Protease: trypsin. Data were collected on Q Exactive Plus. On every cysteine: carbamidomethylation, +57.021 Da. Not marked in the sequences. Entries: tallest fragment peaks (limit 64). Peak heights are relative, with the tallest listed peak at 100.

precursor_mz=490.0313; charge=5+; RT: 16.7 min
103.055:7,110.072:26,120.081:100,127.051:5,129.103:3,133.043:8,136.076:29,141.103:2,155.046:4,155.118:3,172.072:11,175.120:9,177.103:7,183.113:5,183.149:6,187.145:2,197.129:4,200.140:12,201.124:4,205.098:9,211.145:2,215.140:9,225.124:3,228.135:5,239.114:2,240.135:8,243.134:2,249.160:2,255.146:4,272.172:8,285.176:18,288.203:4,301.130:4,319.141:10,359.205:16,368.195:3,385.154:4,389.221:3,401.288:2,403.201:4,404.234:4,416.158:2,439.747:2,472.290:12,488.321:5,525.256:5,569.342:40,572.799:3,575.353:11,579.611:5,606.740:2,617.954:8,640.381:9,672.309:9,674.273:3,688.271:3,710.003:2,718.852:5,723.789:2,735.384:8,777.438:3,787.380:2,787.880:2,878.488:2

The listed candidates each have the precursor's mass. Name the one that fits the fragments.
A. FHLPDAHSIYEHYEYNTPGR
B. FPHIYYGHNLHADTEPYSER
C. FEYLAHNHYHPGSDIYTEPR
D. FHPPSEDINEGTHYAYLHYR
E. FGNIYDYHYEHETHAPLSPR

Selected: E, FGNIYDYHYEHETHAPLSPR. The b and y ions that match come to 1 for A, 1 for B, 2 for C, 1 for D and 21 for E.

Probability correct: 0.99
Peak labels: 175.120 is y1; 272.172 is y2; 359.205 is y3; 472.290 is y4; 569.342 is y5; 285.176 is y5^2; 640.381 is y6; 777.438 is y7; 389.221 is y7^2; 878.488 is y8; 439.747 is y8^2; 572.799 is y10^2; 718.852 is y12^2; 787.380 is y13^2; 525.256 is y13^3; 579.611 is y14^3; 617.954 is y15^3; 672.309 is y16^3; 710.003 is y17^3; 205.098 is b2; 319.141 is b3; 255.146 is y2-NH3; 228.135 is y4-NH3^2; 301.130 is b3-H2O; 177.103 is a2; 172.072 is internal GN; 183.113 is internal LS-H2O; 183.149 is internal PL-CO; 201.124 is internal LS; 211.145 is internal PL; 239.114 is internal TH; 416.158 is internal DYH; 110.072 is immonium H; 120.081 is immonium F; 136.076 is immonium Y; 787.880 is y13^2 iso1